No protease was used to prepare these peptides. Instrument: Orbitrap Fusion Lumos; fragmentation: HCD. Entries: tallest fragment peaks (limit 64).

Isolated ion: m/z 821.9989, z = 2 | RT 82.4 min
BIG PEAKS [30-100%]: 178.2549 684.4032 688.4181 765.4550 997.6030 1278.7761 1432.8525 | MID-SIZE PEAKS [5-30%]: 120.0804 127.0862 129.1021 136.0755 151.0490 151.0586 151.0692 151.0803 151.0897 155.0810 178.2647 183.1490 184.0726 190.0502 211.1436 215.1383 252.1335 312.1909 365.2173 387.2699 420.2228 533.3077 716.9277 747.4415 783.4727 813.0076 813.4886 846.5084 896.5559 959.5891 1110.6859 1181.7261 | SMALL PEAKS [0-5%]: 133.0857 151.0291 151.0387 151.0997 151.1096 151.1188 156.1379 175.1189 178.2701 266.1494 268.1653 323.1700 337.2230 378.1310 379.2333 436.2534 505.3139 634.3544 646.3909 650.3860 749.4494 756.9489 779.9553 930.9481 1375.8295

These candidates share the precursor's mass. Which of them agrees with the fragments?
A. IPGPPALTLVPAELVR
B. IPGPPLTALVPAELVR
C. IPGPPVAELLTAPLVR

Candidate A. Matched fragment ions of the b and y series: 21 for A, 17 for B and 12 for C.

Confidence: 99%
Matched peaks: 127.09 -> PG-CO internal, 155.08 -> PG internal, 175.12 -> y1, 183.15 -> a2, 211.14 -> b2, 215.14 -> LT internal, 252.13 -> PGP internal, 266.15 -> PPA internal, 268.17 -> b3, 323.17 -> GPPA internal, 337.22 -> a4, 365.22 -> b4, 379.23 -> PPAL internal, 387.27 -> y3, 420.22 -> PGPPA internal, 505.31 -> a6, 533.31 -> b6, 646.39 -> b7, 684.40 -> y6, 688.42 -> y13 2+, 716.93 -> y14 2+, 747.44 -> b8, 756.95 -> y15-NH3 2+, 765.46 -> y15 2+, 783.47 -> y7, 813.49 -> precursor-NH3 2+, 896.56 -> y8, 959.59 -> b10, 997.60 -> y9, 1110.69 -> y10, 1181.73 -> y11, 1278.78 -> y12, 1375.83 -> y13, 1432.85 -> y14